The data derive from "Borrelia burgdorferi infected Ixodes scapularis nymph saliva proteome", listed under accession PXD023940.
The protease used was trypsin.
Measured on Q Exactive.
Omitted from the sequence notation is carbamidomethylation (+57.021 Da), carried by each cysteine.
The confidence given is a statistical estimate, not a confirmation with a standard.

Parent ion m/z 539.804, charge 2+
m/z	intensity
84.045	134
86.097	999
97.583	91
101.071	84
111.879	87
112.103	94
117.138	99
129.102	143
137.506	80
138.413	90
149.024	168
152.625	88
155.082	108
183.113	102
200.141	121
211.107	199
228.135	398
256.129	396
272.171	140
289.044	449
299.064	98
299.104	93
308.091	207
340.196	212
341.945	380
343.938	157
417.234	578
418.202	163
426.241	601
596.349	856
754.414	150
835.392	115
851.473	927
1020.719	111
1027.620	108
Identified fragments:
272.171	y2 +PR
596.349	y5 +PVQ
754.414	y7 +GT
851.473	y8 +P
426.241	y8^2+
228.135	b2 +IN
340.196	y6-H2O^2+
417.234	y8-H2O^2+
211.107	b2-NH3
200.141	a2
155.082	internal PG
256.129	internal PGT
84.045	imm Q-NH3
86.097	imm L/I
101.071	imm Q
Hits:
  INPGTPVQPR 0.90
Modified residues: none; Molecular formula: C47H79N15O14; Calculated monoisotopic mass: 1077.5931 Da; Bond coverage: 4 of 9; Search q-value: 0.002; Order not fixed by the main ion series: I1-N2, G4-T5, P6-Q8, P9-R10